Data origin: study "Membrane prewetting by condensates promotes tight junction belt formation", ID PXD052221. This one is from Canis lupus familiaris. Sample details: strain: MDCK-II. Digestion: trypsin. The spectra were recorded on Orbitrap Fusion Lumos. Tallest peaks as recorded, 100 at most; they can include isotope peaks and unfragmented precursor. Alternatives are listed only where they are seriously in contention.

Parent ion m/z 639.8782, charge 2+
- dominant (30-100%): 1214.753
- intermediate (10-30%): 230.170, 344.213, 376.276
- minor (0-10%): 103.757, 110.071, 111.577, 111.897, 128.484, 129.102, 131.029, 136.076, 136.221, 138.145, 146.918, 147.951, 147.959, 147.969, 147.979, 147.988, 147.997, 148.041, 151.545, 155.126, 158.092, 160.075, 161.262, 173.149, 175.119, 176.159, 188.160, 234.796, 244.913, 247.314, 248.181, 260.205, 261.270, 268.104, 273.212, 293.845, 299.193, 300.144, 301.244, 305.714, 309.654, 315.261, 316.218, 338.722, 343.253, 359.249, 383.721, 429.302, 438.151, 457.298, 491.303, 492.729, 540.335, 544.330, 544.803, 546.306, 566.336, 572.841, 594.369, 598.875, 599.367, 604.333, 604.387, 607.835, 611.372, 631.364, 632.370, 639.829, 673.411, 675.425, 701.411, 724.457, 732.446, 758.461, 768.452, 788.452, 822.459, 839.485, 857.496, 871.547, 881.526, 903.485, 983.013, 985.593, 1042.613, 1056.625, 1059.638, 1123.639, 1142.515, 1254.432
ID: [TMT6plex]-NLM[Oxidation]ALDK[TMT6plex]
Confidence in the match: very strong, 99%
Competing matches: -
PTMs: a TMT 6/10/11-plex tag on the N-terminus, oxidation on M3 and a TMT 6/10/11-plex tag on K7
Formula: C50[13C]8H101N11[15N]2O16S
Theoretical neutral mass: 1277.7419 Da
Precursor error: -0.0 ppm
Cleavages seen: 6 of 6
Protein's organism: Canis lupus
Precursor neutral mass: 1277.742 Da
Order taken from the database: none
Explained peaks: y1 = 376.276, y2 = 491.303, y3 = 604.387, y4 = 675.425, y5 = 822.459, b1 = 344.213, b2 = 457.298, b3 = 604.333, b5 = 788.452, b6 = 903.485, y1-NH3 = 359.249, y5-CH4SO = 758.461, y6-CH4SO = 871.547, b3-CH4SO = 540.335, b4-CH4SO = 611.372, b5-CH4SO = 724.457, b6-CH4SO = 839.485, a1 = 316.218, a2 = 429.302, parent-NH3++ = 631.364, cleaved tag = 230.170